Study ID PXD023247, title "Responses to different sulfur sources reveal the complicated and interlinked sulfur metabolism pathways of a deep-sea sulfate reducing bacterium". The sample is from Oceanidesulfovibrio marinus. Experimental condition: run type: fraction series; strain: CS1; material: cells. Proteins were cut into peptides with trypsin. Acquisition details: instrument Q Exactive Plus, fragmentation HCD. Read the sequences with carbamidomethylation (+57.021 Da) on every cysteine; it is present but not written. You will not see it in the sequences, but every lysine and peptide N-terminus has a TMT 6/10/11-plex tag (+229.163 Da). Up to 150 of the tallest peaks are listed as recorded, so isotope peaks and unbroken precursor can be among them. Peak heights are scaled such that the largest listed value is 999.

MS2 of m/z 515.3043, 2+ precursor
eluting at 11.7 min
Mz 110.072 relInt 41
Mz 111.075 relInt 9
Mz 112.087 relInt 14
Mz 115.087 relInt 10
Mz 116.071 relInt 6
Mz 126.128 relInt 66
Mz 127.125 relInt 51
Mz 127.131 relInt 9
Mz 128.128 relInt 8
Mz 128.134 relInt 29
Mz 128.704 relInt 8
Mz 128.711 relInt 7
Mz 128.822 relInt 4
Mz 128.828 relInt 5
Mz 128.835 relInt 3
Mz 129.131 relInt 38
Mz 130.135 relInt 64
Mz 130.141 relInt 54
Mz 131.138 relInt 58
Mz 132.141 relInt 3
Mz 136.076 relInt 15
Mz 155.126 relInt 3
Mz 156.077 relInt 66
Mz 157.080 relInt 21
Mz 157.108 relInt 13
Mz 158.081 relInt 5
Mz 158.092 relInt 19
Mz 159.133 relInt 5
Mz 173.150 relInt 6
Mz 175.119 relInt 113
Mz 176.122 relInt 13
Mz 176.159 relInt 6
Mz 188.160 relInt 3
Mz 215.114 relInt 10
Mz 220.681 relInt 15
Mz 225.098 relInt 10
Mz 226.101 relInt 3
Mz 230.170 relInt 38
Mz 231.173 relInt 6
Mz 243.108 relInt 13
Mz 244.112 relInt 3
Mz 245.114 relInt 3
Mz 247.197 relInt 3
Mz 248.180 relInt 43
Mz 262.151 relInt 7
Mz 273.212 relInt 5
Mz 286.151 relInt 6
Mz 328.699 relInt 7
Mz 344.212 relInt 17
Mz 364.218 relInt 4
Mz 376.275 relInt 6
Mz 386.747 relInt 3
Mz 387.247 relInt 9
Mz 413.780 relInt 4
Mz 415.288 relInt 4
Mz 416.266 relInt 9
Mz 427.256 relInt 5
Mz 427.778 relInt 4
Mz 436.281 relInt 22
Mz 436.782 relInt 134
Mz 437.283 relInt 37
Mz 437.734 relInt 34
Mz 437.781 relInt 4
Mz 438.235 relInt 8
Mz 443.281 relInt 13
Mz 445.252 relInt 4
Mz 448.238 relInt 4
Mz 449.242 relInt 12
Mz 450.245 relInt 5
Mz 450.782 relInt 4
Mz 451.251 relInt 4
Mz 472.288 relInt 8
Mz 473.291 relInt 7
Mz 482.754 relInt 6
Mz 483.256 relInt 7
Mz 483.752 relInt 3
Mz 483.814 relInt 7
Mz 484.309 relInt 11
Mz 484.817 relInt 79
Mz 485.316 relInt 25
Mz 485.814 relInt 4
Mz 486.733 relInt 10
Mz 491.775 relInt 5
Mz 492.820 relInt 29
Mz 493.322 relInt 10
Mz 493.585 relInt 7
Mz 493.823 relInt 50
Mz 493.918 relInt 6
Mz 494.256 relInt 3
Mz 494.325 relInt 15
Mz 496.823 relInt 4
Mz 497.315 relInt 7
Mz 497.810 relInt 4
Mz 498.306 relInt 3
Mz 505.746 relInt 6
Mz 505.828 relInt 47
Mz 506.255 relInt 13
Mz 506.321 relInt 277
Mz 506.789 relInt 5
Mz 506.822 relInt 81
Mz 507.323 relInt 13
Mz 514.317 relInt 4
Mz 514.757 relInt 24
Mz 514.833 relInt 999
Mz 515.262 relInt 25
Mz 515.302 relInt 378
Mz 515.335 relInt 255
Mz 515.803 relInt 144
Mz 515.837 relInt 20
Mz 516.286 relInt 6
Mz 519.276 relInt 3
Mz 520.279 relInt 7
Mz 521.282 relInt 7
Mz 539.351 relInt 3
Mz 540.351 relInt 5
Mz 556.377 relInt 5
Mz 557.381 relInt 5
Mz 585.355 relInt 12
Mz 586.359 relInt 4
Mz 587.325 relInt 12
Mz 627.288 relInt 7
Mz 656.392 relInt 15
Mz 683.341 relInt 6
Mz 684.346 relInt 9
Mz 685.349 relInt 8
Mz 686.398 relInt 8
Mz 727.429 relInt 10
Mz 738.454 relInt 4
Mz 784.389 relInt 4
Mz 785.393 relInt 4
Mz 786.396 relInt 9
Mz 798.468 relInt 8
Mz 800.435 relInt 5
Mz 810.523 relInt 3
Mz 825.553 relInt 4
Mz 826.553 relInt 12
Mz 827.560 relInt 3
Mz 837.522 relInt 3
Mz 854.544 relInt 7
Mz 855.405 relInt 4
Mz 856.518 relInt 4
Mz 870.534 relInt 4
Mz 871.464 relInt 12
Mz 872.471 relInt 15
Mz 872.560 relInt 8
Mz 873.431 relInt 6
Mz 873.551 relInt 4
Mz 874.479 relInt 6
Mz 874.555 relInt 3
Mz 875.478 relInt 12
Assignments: 175.119 y1 | 445.252 y5 | 587.325 y7 | 686.398 y8 | 344.212 b1 | 443.281 b2 | 585.355 b4 | 656.392 b5 | 727.429 b6 | 798.468 b7 | 157.108 y1-H2O | 158.092 y1-NH3 | 215.114 y2-NH3 | 286.151 y3-NH3 | 415.288 a2 | 506.789 parent-NH3 2+ | 515.302 parent 2+ | 112.087 Imm-R-NH3 | 230.170 cleaved tag | 126.128 reporter | 127.125 reporter | 127.131 reporter | 128.128 reporter | 128.134 reporter | 129.131 reporter | 130.135 reporter | 130.141 reporter | 131.138 reporter | 132.141 reporter 13C | 176.122 y1 13C | 231.173 cleaved tag 13C | 515.803 parent 2+ 13C | 586.359 b4 13C
Sequence: NVAAAAAGR
Reliability: almost certain, 99%
Close rivals: none close
Modifications: only the fixed ones | Monoisotopic mass: 1028.5930 Da | Precursor neutral mass: 1028.594 Da